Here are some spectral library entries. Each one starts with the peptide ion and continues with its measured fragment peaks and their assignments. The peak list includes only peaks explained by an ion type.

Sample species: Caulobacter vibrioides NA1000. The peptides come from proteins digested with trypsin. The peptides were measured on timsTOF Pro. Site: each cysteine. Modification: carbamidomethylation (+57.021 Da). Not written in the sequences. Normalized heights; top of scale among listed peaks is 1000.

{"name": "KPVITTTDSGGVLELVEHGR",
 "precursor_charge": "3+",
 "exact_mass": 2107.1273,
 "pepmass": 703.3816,
 "msms": [[307.214, 42, "b3-H2O"], [369.198, 99, "y3"], [438.305, 115, "b4"], [481.214, 44, "y4-NH3"], [498.240, 333, "y4"], [597.309, 453, "y5"], [618.319, 60, "y12-NH3²⁺"], [626.837, 54, "y12²⁺"], [640.399, 51, "b6"], [710.392, 439, "y6"], [839.433, 372, "y7"], [856.474, 54, "b8"], [952.519, 458, "y8"], [990.518, 77, "y19²⁺"], [1000.532, 46, "b10"], [1039.537, 49, "b11-H2O"], [1057.549, 297, "b11"], [1128.620, 75, "a12"], [1138.604, 48, "b12-H2O"], [1156.617, 279, "b12"], [1269.703, 64, "b13"], [1398.741, 120, "b14"], [1511.817, 47, "b15"], [1569.778, 75, "y15"], [1670.834, 143, "y16"], [1783.917, 73, "y17"], [1882.986, 118, "y18"], [1980.032, 189, "y19"], [2108.124, 1000, "precursor"]]}
Match confidence: 99%